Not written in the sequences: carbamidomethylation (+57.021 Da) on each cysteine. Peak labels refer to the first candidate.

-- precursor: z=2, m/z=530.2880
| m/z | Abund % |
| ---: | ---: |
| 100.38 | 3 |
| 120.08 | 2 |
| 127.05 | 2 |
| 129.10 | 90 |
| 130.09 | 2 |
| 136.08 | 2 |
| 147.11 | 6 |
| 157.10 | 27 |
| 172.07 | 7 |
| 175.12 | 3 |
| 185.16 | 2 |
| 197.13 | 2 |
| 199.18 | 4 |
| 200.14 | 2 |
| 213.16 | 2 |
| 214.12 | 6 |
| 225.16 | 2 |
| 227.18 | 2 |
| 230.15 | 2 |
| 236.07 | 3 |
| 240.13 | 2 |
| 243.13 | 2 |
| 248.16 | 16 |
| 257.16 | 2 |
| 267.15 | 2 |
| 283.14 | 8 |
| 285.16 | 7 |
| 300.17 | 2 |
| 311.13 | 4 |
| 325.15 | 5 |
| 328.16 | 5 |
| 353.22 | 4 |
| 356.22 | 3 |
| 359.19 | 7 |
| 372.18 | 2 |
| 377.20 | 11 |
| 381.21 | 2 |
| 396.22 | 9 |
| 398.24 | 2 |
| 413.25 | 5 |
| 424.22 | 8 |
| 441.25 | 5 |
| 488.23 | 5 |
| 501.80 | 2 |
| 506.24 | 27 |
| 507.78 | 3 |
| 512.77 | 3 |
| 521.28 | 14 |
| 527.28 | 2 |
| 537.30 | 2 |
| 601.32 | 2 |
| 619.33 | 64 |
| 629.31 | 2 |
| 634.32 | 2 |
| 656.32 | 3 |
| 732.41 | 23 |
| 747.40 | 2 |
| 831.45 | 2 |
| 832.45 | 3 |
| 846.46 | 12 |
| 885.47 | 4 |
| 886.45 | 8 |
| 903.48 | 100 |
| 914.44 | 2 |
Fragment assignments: 147.11 y1; 248.16 y2; 377.20 y3; 506.24 y4; 619.33 y5; 732.41 y6; 846.46 y7; 903.48 y8; 157.10 b2; 214.12 b3; 328.16 b4; 441.25 b5; 130.09 y1-NH3; 230.15 y2-H2O; 359.19 y3-H2O; 488.23 y4-H2O; 601.32 y5-H2O; 885.47 y8-H2O; 886.45 y8-NH3; 311.13 b4-NH3; 424.22 b5-NH3; 537.30 b6-NH3; 129.10 a2; 300.17 a4; 413.25 a5; 521.28 precursor-H2O 2+; 172.07 internal GN; 199.18 internal IL-CO; 227.18 internal IL; 243.13 internal LE; 285.16 internal GNI; 356.22 internal ILE; 372.18 internal LEE; 398.24 internal GNIL
Sequence: GVGNILEETK
Confidence: 0.99
Calculated mass: 1058.5608 Da
Precursor error: +0.6 ppm
Intensity explained: 86%
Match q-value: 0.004
Order not fixed by the main ion series: G1-V2

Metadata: Sample conditions: run type: standard; material: synthetic tryptic peptide pool. The mass spectrometer used was Orbitrap Fusion ETD, with HCD as the fragmentation method. Material: synthetic peptides.